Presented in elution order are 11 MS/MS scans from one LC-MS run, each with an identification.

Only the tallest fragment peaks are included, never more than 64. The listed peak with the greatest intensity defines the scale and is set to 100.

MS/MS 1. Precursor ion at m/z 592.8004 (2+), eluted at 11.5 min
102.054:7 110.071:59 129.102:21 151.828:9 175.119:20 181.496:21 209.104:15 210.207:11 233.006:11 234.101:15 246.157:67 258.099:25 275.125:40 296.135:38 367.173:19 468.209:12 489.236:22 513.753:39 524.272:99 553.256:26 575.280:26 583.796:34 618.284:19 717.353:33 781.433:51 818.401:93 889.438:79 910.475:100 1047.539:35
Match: HHEAIEHGVR
Chance of being right: 0.90
Peak identities: 102.05 immonium E | 110.07 immonium H | 175.12 y1 | 275.13 b2 | 524.27 y9(2+) | 583.80 precursor-H2O(2+) | 781.43 y7 | 910.48 y8 | 1047.54 y9

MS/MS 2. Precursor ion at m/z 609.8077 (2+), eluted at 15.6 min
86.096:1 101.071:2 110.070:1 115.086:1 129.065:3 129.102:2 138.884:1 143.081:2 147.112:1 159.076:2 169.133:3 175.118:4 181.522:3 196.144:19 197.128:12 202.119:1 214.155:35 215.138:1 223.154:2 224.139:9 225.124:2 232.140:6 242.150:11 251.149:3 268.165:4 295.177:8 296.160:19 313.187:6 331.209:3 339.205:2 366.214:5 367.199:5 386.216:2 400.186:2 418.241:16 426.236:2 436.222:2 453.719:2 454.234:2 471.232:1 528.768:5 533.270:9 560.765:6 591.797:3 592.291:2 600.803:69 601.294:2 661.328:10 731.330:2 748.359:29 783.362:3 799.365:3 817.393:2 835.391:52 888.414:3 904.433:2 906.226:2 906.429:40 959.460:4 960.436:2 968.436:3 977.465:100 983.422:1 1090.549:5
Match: QLAKTNWDDK
Chance of being right: 0.90
Peak identities: 86.10 immonium L/I | 101.07 a1 | 129.10 y1-H2O | 147.11 y1 | 214.16 a2 | 224.14 b2-H2O | 225.12 b2-NH3 | 242.15 b2 | 295.18 b3-H2O | 296.16 b3-NH3 | 313.19 b3 | 453.72 y7(2+) | 600.80 precursor-H2O(2+) | 601.29 precursor-NH3(2+) | 888.41 y7-H2O | 906.43 y7 | 959.46 y8-H2O | 960.44 y8-NH3 | 977.47 y8 | 1090.55 y9

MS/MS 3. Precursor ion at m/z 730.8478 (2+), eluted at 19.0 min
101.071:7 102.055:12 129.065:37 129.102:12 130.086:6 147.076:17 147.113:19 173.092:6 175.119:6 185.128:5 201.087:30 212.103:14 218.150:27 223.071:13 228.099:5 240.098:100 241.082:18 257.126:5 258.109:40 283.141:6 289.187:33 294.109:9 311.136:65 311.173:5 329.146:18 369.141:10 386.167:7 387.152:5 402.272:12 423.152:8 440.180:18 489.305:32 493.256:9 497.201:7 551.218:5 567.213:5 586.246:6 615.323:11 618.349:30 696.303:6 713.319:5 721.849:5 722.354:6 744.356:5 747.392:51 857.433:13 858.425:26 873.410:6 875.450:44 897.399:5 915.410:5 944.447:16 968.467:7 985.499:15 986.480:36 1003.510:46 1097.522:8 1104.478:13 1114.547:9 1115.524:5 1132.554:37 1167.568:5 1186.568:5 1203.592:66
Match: EQAEQQEESLAAK
Chance of being right: 0.99
Peak identities: 101.07 immonium Q | 102.06 a1 | 129.10 y1-H2O | 130.09 y1-NH3 | 147.11 y1 | 173.09 internal AE-CO | 185.13 internal LA | 201.09 internal AE | 218.15 y2 | 240.10 b2-H2O | 241.08 b2-NH3 | 257.13 internal QQ | 258.11 b2 | 289.19 y3 | 311.14 b3-H2O | 329.15 b3 | 369.14 internal QEE-H2O | 386.17 internal EQQ | 387.15 internal QEE | 402.27 y4 | 440.18 b4-H2O | 489.31 y5 | 493.26 y9-H2O(2+) | 586.25 b5 | 618.35 y6 | 696.30 b6-H2O | 721.85 precursor-H2O(2+) | 722.35 precursor-H2O(2+) 13C | 747.39 y7 | 857.43 y8-H2O | 858.43 y8-NH3 | 875.45 y8 | 985.50 y9-H2O | 986.48 y9-NH3 | 1003.51 y9 | 1114.55 y10-H2O | 1115.52 y10-NH3 | 1132.55 y10 | 1186.57 y11-NH3 | 1203.59 y11

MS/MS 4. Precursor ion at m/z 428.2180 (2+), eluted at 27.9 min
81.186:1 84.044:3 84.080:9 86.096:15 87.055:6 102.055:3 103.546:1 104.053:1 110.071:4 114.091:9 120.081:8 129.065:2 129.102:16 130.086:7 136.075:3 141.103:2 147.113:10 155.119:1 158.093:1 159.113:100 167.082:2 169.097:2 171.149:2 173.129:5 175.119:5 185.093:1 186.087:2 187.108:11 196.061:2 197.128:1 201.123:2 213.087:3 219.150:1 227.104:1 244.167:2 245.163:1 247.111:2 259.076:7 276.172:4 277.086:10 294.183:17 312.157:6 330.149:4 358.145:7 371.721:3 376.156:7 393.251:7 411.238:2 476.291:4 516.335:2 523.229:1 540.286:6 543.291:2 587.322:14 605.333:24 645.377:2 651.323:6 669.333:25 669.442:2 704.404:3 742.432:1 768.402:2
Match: SVEM[Oxidation]VFK
Chance of being right: 0.99
Peak identities: 84.04 immonium E-H2O | 84.08 immonium K-NH3 | 102.06 immonium E | 104.05 immonium M | 120.08 immonium F | 129.10 y1-H2O | 130.09 y1-NH3 | 147.11 y1 | 159.11 a2 | 169.10 b2-H2O | 187.11 b2 | 247.11 internal M[Oxidation]V | 259.08 internal EM[Oxidation]-H2O | 276.17 y2-H2O | 277.09 internal EM[Oxidation] | 294.18 y2 | 358.15 internal VEM[Oxidation]-H2O | 376.16 internal VEM[Oxidation] | 393.25 y3 | 476.29 y4-CH4SO | 540.29 y4 | 605.33 y5-CH4SO | 651.32 y5-H2O | 669.33 y5 | 704.40 y6-CH4SO | 768.40 y6

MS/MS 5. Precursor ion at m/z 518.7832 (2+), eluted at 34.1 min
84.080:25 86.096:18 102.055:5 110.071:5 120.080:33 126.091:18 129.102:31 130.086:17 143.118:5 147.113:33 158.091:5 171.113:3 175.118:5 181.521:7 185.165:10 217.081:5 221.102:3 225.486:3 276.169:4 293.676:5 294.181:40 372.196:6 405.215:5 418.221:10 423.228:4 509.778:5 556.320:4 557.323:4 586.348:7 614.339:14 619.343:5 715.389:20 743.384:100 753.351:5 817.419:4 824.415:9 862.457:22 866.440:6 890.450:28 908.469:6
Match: GGFRPVEFK
Chance of being right: 0.99
Peak identities: 84.08 immonium K-NH3 | 102.06 immonium E | 120.08 immonium F | 129.10 y1-H2O | 130.09 y1-NH3 | 147.11 y1 | 276.17 y2-H2O | 294.18 y2 | 372.20 b7(2+) | 405.22 y3-H2O | 418.22 b4 | 423.23 y3 | 509.78 precursor-H2O(2+) | 586.35 a6 | 614.34 b6 | 619.34 y5 | 715.39 a7 | 743.38 b7 | 862.46 a8 | 890.45 b8

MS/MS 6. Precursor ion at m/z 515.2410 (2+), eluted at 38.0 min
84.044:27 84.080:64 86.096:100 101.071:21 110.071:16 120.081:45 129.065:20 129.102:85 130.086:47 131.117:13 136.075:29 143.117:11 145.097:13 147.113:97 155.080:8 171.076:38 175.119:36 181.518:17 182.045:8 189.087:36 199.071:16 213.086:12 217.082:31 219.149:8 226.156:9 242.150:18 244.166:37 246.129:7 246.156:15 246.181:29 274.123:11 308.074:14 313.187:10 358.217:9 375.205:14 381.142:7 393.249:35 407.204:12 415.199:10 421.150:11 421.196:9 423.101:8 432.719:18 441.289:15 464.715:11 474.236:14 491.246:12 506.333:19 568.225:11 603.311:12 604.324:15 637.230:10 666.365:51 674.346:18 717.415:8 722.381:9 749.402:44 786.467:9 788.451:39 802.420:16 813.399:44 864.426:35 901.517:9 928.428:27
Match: TDM[Oxidation]C[Carbamidomethyl]LFVK
Chance of being right: 0.99
Peak identities: 84.08 immonium K-NH3 | 86.10 immonium L/I | 120.08 immonium F | 129.10 y1-H2O | 130.09 y1-NH3 | 147.11 y1 | 189.09 a2 | 199.07 b2-H2O | 217.08 b2 | 246.13 internal C[Carbamidomethyl]L-CO | 246.18 y2 | 274.12 internal C[Carbamidomethyl]L | 308.07 internal M[Oxidation]C[Carbamidomethyl] | 375.21 y6-CH4SO(2+) | 393.25 y3 | 407.20 y6(2+) | 423.10 internal DM[Oxidation]C[Carbamidomethyl] | 432.72 y7-CH4SO(2+) | 464.72 y7(2+) | 506.33 y4 | 568.23 internal M[Oxidation]C[Carbamidomethyl]LF | 637.23 b5 | 666.37 y5 | 749.40 y6-CH4SO | 813.40 y6 | 864.43 y7-CH4SO | 928.43 y7

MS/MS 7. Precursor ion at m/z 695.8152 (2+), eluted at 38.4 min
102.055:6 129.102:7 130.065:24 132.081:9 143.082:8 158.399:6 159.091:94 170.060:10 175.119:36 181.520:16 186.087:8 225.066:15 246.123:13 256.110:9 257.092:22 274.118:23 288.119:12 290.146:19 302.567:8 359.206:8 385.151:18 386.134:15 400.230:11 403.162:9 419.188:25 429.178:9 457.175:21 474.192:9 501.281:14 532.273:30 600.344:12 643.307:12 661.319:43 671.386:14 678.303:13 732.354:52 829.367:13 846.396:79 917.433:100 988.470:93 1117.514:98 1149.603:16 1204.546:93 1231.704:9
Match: WSEAANAEIEDR
Chance of being right: 0.99
Peak identities: 102.06 immonium E | 143.08 internal AA | 159.09 immonium W | 175.12 y1 | 186.09 internal AN | 246.12 a2 | 256.11 b2-H2O | 274.12 b2 | 288.12 internal SEA | 290.15 y2 | 385.15 b3-H2O | 403.16 b3 | 419.19 y3 | 532.27 y4 | 643.31 y5-H2O | 661.32 y5 | 732.35 y6 | 829.37 y7-NH3 | 846.40 y7 | 917.43 y8 | 988.47 y9 | 1117.51 y10 | 1204.55 y11
Probably mixed in: ASTSVTYTSGGGNC[Carbamidomethyl]AAVTAGPR [z=3] - 400.23 y4 | 501.28 y5 | 600.34 y6 | 671.39 y7

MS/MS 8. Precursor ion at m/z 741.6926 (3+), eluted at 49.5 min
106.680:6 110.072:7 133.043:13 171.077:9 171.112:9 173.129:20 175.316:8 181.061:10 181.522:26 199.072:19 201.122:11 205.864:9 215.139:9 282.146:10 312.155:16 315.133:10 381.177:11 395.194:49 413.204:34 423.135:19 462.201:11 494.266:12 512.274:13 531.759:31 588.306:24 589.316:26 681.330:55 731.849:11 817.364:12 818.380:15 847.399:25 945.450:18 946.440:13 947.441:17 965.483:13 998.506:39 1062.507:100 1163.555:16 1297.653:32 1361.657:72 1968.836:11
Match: ESLTVGSSTPTTPQM[Oxidation]TFGTHK
Chance of being right: 0.90
Peak identities: 110.07 immonium H | 173.13 internal SL-CO | 199.07 b2-H2O | 201.12 internal SL | 215.14 internal LT | 312.16 b3-H2O | 413.20 b4-H2O | 512.27 b5-H2O | 531.76 y9(2+) | 589.32 y5 | 681.33 y12(2+) | 731.85 y13(2+) | 847.40 y16(2+) | 998.51 y9-CH4SO | 1062.51 y9 | 1163.56 y10 | 1297.65 y12-CH4SO | 1361.66 y12

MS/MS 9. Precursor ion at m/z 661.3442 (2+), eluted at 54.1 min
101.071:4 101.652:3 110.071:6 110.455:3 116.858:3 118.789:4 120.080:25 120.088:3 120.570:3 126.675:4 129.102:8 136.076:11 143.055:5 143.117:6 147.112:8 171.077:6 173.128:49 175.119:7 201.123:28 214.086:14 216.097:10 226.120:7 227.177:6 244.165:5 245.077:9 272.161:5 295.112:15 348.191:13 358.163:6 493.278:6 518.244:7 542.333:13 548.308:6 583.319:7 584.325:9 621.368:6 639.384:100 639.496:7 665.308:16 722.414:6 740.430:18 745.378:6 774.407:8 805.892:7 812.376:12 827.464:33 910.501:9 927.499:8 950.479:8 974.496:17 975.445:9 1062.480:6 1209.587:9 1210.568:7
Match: SLFM[Oxidation]STPPGQIK
Chance of being right: 0.99
Peak identities: 101.07 immonium Q | 120.08 immonium F | 129.10 y1-H2O | 147.11 y1 | 173.13 a2 | 201.12 b2 | 295.11 internal FM[Oxidation] | 348.19 b3 | 493.28 internal PPGQI | 542.33 y5 | 639.38 y6 | 665.31 b6-H2O | 722.41 y7-H2O | 740.43 y7 | 827.46 y8 | 910.50 y9-CH4SO | 974.50 y9 | 1062.48 b10

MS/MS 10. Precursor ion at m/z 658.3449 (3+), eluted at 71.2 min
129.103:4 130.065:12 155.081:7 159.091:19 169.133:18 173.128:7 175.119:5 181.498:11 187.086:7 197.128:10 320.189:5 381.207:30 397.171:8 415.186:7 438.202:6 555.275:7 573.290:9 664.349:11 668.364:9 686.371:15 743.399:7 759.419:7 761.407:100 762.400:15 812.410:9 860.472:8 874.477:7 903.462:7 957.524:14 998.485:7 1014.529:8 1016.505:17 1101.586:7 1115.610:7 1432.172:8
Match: IPTSSTVWSGPVPSETVTK
Chance of being right: 0.90
Peak identities: 129.10 y1-H2O | 155.08 internal GP | 159.09 immonium W | 169.13 internal PV-CO | 197.13 internal PV | 381.21 y7(2+) | 573.29 internal PTSSTV | 664.35 y6 | 668.36 b7-H2O | 686.37 b7 | 743.40 y7-H2O | 761.41 y7 | 860.47 y8 | 957.52 y9 | 998.49 b10-H2O | 1016.51 b10 | 1101.59 y11

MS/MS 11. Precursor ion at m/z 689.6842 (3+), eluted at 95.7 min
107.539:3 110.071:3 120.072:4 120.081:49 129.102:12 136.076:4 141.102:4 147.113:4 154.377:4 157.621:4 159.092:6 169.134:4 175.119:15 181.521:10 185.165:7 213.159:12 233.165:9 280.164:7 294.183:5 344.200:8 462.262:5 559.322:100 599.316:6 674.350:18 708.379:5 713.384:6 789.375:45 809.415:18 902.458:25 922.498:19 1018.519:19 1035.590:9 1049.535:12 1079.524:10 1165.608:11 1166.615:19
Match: LKDENLFSAFLDDPSISR
Chance of being right: 0.90
Peak identities: 120.08 immonium F | 175.12 y1 | 280.16 y5(2+) | 462.26 y4 | 559.32 y5 | 674.35 y6 | 713.38 b6 | 789.38 y7 | 902.46 y8 | 1018.52 b9 | 1049.54 y9 | 1165.61 b10

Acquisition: In terms of species, the sample is from Toxoplasma gondii ME49. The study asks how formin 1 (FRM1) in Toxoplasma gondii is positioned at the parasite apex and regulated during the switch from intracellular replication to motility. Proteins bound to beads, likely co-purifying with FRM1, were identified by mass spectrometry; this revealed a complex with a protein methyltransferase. Sample conditions: strain: ME49; extract: in-gel tryptic digest. The proteins were cleaved with trypsin. The spectra were recorded on Orbitrap Eclipse.